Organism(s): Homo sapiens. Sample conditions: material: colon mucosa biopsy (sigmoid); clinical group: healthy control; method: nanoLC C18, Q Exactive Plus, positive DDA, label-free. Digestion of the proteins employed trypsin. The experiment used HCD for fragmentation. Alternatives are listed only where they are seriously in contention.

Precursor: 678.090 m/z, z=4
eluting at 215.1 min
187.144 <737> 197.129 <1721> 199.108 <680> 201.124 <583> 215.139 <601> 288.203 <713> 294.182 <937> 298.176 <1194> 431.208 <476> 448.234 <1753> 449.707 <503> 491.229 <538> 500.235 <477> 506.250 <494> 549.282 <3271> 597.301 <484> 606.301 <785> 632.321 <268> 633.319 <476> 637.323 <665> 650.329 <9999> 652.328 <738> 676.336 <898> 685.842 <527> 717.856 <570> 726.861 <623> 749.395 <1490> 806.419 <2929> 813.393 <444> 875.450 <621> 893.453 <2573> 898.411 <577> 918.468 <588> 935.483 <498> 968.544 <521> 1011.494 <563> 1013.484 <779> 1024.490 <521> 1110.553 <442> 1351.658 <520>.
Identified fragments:
- 187.144: a2+
- 197.129: b2-H2O+
- 199.108: int TP
- 201.124: int VT
- 215.139: b2+
- 288.203: y2+
- 298.176: b3-H2O+
- 431.208: y3-NH3+
- 448.234: y3+
- 549.282: y4+
- 632.321: y5-H2O+
- 633.319: y5-H2O+ isotope
- 650.329: y5+
- 749.395: y6+
- 806.419: y7+
- 893.453: y8+
- 1024.490: y9+
Best match: LTTPTYGDLNHLVSATMSGVTTC[+57.0215]LR via the M+1 peak
Conf.: 80%
Alternatives: LTTPTYGDLN[+0.9840]HLVSATMSGVTTC[+57.0215]LR, probability 10%
Observed mass: 2708.331 Da (M+1 peak)